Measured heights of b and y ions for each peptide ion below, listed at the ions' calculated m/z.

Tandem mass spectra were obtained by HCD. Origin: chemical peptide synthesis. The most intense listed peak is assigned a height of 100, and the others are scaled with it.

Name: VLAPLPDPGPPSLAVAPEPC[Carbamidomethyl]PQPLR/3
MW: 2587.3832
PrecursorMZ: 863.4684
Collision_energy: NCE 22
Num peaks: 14
175.1190 5 y(1)
213.1598 4 b(2)
284.1969 14 b(3)
385.2558 5 y(3)
434.2289 23 y(7)(2+)
494.3337 10 b(5)
547.2766 51 y(9)(2+)
582.7952 23 y(10)(2+)
610.3671 4 y(5)
706.4134 5 b(7)
867.4506 29 y(7)
1093.5459 100 y(9)
1164.5830 15 y(10)
1325.7463 6 b(14)

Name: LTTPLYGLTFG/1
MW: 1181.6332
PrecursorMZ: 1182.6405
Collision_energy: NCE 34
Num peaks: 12
215.1390 88 b(2)
223.1077 94 y(2)
316.1867 55 b(3)
324.1554 90 y(3)
413.2395 100 b(4)
526.3235 68 b(5)
657.3243 20 y(6)
689.3868 35 b(6)
746.4083 80 b(7)
859.4924 19 b(8)
867.4611 83 y(8)
960.5400 8 b(9)

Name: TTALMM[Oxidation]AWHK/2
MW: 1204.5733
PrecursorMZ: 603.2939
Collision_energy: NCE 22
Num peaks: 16
147.1128 29 y(1)
203.1026 41 b(2)
274.1397 26 b(3)
284.1717 21 y(2)
387.2238 10 b(4)
466.7277 10 y(7)(2+)
470.2510 18 y(3)
502.2462 100 y(8)(2+)
518.2643 6 b(5)
541.2881 19 y(4)
552.7701 40 y(9)(2+)
688.3235 30 y(5)
819.3640 80 y(6)
932.4481 48 y(7)
1003.4852 65 y(8)
1059.4750 31 b(9)

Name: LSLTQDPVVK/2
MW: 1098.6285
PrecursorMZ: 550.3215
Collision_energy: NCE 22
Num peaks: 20
147.1128 26 y(1)
201.1234 46 b(2)
246.1812 8 y(2)
314.2074 8 b(3)
343.1976 3 y(6)(2+)
345.2496 1 y(3)
393.7214 8 y(7)(2+)
415.2551 19 b(4)
442.3024 33 y(4)
450.2635 80 y(8)(2+)
493.7795 15 y(9)(2+)
543.3137 7 b(5)
557.3293 26 y(5)
658.3406 14 b(6)
685.3879 52 y(6)
786.4356 100 y(7)
854.4618 4 b(8)
899.5197 55 y(8)
953.5302 13 b(9)
986.5517 33 y(9)

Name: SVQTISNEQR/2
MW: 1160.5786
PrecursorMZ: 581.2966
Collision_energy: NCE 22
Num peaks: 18
175.1190 5 y(1)
187.1077 21 b(2)
303.1775 6 y(2)
315.1663 26 b(3)
373.6932 1 y(6)(2+)
416.2140 19 b(4)
432.2201 5 y(3)
488.2463 95 y(8)(2+)
529.2980 15 b(5)
537.7805 2 y(9)(2+)
546.2631 15 y(4)
616.3301 3 b(6)
633.2951 100 y(5)
746.3792 27 y(6)
847.4268 55 y(7)
859.4156 2 b(8)
975.4854 28 y(8)
987.4742 1 b(9)

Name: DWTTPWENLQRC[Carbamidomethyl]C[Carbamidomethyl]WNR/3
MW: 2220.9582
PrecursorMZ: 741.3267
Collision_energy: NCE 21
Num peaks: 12
175.1190 1 y(1)
302.1135 24 b(2)
403.1612 7 b(3)
476.2054 1 y(6)(2+)
504.2089 3 b(4)
540.2347 1 y(7)(2+)
653.7982 2 y(9)(2+)
718.3195 2 y(10)(2+)
811.3592 3 y(11)(2+)
859.8856 100 y(12)(2+)
910.4094 36 y(13)(2+)
960.9332 83 y(14)(2+)

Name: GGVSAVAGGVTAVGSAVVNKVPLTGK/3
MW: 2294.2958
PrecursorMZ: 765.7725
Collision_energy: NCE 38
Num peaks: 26
115.0502 1 b(2)
147.1128 11 y(1)
204.1343 15 y(2)
214.1186 21 b(3)
301.1506 11 b(4)
305.1819 28 y(3)
372.1878 25 b(5)
418.2660 4 y(4)
471.2562 6 b(6)
515.3188 100 y(5)
542.2933 4 b(7)
614.3872 14 y(6)
635.3799 2 y(13)(2+)
684.9141 4 y(14)(2+)
720.4327 2 y(15)(2+)
742.4822 5 y(7)
770.9565 3 y(16)(2+)
856.5251 11 y(8)
955.5935 10 y(9)
1054.6619 5 y(10)
1125.6990 5 y(11)
1212.7311 3 y(12)
1269.7526 21 y(13)
1368.8209 6 y(14)
1439.8580 4 y(15)
1540.9058 3 y(16)

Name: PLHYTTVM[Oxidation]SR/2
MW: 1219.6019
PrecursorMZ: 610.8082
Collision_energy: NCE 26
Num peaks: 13
175.1190 5 y(1)
211.1441 3 b(2)
348.2030 18 b(3)
409.1864 1 y(3)
505.7398 100 y(8)(2+)
508.2548 3 y(4)
511.2664 7 b(4)
562.2819 13 y(9)(2+)
609.3025 7 y(5)
612.3140 3 b(5)
710.3502 26 y(6)
873.4135 32 y(7)
1010.4724 7 y(8)

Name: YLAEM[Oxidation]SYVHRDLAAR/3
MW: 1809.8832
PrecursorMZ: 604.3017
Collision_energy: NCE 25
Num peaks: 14
175.1190 1 y(1)
277.1547 17 b(2)
348.1918 3 b(3)
351.2063 1 y(6)(2+)
419.7357 2 y(7)(2+)
430.2773 2 y(4)
469.2700 1 y(8)(2+)
477.2344 1 b(4)
550.8016 1 y(9)(2+)
594.3176 6 y(10)(2+)
667.8353 9 y(11)(2+)
732.3566 17 y(12)(2+)
767.8752 100 y(13)(2+)
824.4172 10 y(14)(2+)